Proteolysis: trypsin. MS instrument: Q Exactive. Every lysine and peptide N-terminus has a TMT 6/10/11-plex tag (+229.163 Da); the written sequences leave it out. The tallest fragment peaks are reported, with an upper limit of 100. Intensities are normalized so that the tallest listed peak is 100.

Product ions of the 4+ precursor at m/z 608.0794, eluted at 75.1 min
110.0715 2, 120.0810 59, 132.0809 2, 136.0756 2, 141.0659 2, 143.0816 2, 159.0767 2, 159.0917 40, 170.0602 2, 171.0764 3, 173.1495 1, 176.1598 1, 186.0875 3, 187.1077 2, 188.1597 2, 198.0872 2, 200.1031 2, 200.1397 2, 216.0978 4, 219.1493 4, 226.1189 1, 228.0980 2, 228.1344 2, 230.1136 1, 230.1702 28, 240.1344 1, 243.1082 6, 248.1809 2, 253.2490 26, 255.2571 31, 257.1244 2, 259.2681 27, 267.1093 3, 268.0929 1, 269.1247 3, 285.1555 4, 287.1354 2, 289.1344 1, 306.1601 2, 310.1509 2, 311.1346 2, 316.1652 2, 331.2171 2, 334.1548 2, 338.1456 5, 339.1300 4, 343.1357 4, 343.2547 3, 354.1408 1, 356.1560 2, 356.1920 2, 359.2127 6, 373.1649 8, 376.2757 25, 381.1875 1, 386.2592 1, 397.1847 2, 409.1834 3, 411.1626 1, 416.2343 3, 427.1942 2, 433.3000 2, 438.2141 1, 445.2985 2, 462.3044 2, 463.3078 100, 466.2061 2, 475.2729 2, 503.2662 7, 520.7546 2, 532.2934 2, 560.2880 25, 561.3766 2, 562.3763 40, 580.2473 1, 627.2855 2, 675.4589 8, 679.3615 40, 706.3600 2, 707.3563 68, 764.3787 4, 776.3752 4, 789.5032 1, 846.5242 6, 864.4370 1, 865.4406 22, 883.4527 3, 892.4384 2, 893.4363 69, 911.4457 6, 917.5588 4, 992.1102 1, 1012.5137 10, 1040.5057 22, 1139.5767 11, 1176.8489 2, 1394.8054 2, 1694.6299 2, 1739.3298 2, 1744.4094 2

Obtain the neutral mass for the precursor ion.
2428.288 Da, found by subtracting 1.00728 from the m/z and multiplying the difference by 4.

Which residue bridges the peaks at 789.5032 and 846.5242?
The match is glycine (G): gap 57.0210, residue mass 57.0215.

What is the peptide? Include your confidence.
EGSGFWFVSTGGAAGNLVSK
Confidence in the match: confident
Competing matches: n/a

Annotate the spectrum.
imm. F (120.0810); int. TG-18 (141.0659); int. AA (143.0816); int. TG (159.0767); imm. W (159.0917); int. GGA (186.0875); int. VS (187.1077); int. TGG-18 (198.0872); int. GAA (200.1031); int. NL-28 (200.1397); int. TGG (216.0978); int. NL (228.1344); tag ion (230.1702); int. AGN (243.1082); int. GGAA (257.1244); int. GNL (285.1555); int. TGGA (287.1354); int. FW-28 (306.1601); a(1) (331.2171); int. FW (334.1548); int. AGNL (356.1920); b(1) (359.2127); y(1) (376.2757); b(2) (416.2343); y(2)-18 (445.2985); y(2) (463.3078); a(3) (475.2729); b(3) (503.2662); a(4) (532.2934); b(4) (560.2880); y(3) (562.3763); y(4) (675.4589); a(5) (679.3615); b(5) (707.3563); y(5) (789.5032); y(6) (846.5242); a(6) (865.4406); b(6) (893.4363); y(7) (917.5588); a(7) (1012.5137); b(7) (1040.5057); b(8) (1139.5767)

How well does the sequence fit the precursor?
The deviation from the calculated m/z of 608.0771 is +3.8 ppm.

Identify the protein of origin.
Uncharacterized protein (KIW84_051073, A0A9D5ADD6, Pisum sativum), residues 119 to 138.

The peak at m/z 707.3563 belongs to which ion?
m/z 707.3563: b(5), the first 5 residues (EGSGF), charge 1+.